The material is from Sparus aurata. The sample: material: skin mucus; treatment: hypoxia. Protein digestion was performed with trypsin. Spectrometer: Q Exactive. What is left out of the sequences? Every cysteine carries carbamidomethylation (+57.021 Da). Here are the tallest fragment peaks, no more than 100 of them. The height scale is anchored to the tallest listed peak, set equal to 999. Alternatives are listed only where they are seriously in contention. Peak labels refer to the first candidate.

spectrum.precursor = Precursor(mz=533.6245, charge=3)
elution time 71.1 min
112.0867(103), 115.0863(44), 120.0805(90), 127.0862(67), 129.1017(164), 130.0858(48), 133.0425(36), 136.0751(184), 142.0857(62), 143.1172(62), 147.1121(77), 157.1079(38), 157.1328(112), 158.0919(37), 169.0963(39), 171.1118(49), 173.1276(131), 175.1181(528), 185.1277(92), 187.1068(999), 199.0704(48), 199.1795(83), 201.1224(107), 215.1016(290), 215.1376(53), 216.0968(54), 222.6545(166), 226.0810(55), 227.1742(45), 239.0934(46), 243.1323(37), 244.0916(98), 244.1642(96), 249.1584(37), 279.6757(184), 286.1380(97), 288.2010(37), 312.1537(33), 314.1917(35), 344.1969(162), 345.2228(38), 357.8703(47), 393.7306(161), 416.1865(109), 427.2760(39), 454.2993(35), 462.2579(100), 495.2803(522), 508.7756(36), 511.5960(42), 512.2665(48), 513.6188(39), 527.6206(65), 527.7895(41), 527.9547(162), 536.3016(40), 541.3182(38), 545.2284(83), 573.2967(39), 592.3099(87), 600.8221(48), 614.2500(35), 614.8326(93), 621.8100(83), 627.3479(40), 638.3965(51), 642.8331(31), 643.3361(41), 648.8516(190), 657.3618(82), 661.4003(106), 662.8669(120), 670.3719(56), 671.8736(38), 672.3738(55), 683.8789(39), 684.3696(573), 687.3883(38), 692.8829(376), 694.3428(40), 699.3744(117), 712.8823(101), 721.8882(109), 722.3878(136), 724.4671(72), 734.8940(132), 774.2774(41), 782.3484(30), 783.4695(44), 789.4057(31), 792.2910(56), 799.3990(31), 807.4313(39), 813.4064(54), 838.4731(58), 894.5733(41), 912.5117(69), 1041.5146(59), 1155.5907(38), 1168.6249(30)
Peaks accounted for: {"112.09": "imm. R-NH3", "143.12": "internal VA-CO", "157.11": "y1-H2O", "157.13": "internal AL-CO", "158.09": "y1-NH3", "171.11": "internal VA", "175.12": "y1", "185.13": "internal AL", "187.11": "a2", "215.10": "b2", "215.14": "internal LE-CO", "216.10": "internal EN-CO", "222.65": "y3++", "226.08": "internal EN-H2O", "243.13": "internal LE", "244.09": "internal EN", "279.68": "y4++", "286.14": "b3", "314.19": "y2-NH3", "344.20": "y5++", "393.73": "y6++", "427.28": "y3-NH3", "462.26": "y11+++", "495.28": "y12+++", "527.62": "precursor-H2O+++", "527.79": "y8-NH3++", "536.30": "y8++", "541.32": "y4-NH3", "592.31": "y9-NH3++", "600.82": "y9++", "648.85": "y10-NH3++", "657.36": "y10++", "683.88": "y11-H2O++", "684.37": "b6", "687.39": "y5", "692.88": "y11++", "813.41": "b7", "1041.51": "b9"}
Proposed peptides: {"DVALEREVENLRR": 0.99}
Mods: none | Formula: C66H115N23O23 | Intensity explained: 58% | Bonds covered: 11 of 12 | Stretches of unproven order: L11-R12